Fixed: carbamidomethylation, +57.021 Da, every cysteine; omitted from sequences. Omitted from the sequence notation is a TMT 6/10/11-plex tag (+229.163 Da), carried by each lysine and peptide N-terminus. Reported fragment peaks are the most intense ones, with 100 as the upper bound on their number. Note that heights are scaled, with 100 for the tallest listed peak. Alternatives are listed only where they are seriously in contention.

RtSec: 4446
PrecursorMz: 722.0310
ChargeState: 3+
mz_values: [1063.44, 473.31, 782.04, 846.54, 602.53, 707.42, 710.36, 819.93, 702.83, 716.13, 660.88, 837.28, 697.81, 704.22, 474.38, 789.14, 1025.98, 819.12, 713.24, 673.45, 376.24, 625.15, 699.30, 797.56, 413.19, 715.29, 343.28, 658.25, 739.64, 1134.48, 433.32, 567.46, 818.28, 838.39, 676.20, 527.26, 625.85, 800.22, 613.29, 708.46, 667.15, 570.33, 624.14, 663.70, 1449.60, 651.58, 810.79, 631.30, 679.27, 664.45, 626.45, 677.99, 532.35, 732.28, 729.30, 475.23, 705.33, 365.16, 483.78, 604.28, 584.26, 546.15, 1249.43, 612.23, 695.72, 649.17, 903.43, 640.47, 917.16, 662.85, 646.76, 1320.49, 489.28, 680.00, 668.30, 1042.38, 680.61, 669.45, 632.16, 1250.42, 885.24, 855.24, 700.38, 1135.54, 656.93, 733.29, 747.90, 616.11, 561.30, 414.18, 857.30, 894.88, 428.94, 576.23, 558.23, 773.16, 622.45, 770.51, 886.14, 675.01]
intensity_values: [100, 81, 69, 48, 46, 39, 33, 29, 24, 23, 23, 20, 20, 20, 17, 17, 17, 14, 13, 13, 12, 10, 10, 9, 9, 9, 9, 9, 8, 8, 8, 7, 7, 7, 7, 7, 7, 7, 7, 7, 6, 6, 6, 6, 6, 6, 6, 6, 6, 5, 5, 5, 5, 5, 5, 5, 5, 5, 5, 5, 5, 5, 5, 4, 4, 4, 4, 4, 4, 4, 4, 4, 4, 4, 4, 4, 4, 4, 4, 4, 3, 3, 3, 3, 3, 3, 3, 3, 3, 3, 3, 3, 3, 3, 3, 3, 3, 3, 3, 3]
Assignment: LPT[Phospho]SEPEADAEIEPK - 65%; LPTS[Phospho]EPEADAEIEPK - 30%
The site of the modification is ambiguous.
Protein match: Histone-lysine N-methyltransferase SETD2 (SETD2, Q9BYW2); Protein's organism: Homo sapiens; Neutral mass: 2163.071 Da
Annotated peaks under the best match:
b7: 1063.44
y2: 473.31
b12++: 782.04
b13++: 846.54
y3: 602.53
precursor-H2O+++: 716.13
b10++: 660.88
b5: 837.28
y2 iso1: 474.38
y1: 376.24
b9++: 625.15
b13-H3PO4++: 797.56
y4: 715.29
b1: 343.28
b8: 1134.48
b5 iso1: 838.39
b11: 1449.60
b9: 1249.43
b10: 1320.49
b9 iso1: 1250.42
b8 iso1: 1135.54
b14++: 894.88
b9-H3PO4++: 576.23

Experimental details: Taxon: Homo sapiens. Recorded for this sample: strain: HEK293T; material: cells; extract: phosphopeptide enrichment (Fe-NTA); fraction: 4. Digestion of the proteins employed trypsin. Recorded with CID fragmentation (instrument: Orbitrap Fusion Lumos). Fragment tolerance: 0.5 m/z.